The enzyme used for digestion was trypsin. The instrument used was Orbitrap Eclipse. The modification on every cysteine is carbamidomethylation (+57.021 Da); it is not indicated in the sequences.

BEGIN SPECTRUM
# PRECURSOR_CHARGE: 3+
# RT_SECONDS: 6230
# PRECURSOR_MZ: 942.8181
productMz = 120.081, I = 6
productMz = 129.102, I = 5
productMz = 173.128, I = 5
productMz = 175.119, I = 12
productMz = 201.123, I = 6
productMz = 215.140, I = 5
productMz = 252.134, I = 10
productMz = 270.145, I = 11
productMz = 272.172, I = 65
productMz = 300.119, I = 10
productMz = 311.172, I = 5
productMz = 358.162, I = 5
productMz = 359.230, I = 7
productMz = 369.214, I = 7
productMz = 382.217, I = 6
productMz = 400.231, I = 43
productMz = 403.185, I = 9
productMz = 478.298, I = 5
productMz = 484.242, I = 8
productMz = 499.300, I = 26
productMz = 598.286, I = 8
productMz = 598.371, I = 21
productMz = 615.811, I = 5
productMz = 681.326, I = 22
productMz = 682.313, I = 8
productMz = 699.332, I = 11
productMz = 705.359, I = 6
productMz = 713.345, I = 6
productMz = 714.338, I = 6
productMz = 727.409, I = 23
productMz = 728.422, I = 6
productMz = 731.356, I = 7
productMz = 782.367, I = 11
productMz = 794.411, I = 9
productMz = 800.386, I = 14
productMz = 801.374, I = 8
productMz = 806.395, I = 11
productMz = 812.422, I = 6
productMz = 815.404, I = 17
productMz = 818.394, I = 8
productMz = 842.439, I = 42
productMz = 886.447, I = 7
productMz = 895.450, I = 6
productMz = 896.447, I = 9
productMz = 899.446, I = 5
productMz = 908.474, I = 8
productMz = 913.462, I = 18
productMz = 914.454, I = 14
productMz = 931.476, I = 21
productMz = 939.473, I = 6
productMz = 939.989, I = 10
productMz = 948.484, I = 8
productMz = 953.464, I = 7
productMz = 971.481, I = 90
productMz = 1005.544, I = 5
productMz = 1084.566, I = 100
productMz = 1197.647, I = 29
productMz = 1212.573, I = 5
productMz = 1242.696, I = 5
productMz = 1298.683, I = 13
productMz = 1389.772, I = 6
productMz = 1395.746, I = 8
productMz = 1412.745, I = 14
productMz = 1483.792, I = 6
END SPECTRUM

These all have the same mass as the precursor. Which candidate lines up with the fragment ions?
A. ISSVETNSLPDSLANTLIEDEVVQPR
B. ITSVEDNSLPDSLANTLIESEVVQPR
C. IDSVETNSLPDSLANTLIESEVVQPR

A fits best. Ion matches (b and y): 18 for A, 7 for B and 6 for C.

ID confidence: near certain
Fragment ions:
173.128: a2
175.119: y1
201.123: b2
215.140: internal TL
270.145: b3-H2O
272.172: y2
300.119: internal PDS
358.162: internal IED
369.214: b4-H2O
400.231: y3
403.185: internal SSVE
484.242: internal PDSLA
499.300: y4
598.286: internal PDSLAN
598.371: y5
713.345: b7-H2O
714.338: b7-NH3
727.409: y6
731.356: b7
800.386: b8-H2O
801.374: b8-NH3
818.394: b8
842.439: y7
913.462: b9-H2O
914.454: b9-NH3
931.476: b9
939.473: y17-H2O++
939.989: y17-NH3++
948.484: y17++
953.464: y8-H2O
971.481: y8
1084.566: y9
1197.647: y10
1212.573: b12-H2O
1298.683: y11
1412.745: y12
1483.792: y13